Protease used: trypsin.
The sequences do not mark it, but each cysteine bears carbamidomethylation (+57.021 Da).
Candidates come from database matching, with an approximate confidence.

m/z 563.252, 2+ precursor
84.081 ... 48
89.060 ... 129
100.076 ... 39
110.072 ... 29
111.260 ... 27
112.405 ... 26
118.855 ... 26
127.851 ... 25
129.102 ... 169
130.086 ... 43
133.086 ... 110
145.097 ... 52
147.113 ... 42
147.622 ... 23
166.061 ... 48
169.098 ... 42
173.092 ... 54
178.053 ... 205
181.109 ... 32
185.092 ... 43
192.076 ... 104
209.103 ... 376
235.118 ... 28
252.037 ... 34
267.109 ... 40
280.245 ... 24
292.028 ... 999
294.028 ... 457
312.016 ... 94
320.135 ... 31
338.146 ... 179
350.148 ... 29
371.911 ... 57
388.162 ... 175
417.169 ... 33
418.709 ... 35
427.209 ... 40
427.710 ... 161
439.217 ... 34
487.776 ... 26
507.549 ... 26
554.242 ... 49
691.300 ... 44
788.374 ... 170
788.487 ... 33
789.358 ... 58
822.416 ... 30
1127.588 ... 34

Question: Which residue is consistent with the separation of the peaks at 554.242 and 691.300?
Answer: The two peaks differ by 137.058; this matches histidine (H), residue mass 137.059.

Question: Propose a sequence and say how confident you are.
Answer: AHEPHDYEK
Probability correct: 0.99

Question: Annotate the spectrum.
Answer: 84.081 [imm(K-NH3)]; 110.072 [imm(H)]; 129.102 [y1-H2O]; 130.086 [y1-NH3]; 147.113 [y1]; 181.109 [a2]; 209.103 [b2]; 320.135 [b3-H2O]; 338.146 [b3]; 439.217 [y3]; 554.242 [y4]; 691.300 [y5]

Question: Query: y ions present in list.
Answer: y1, y3, y4 and y5.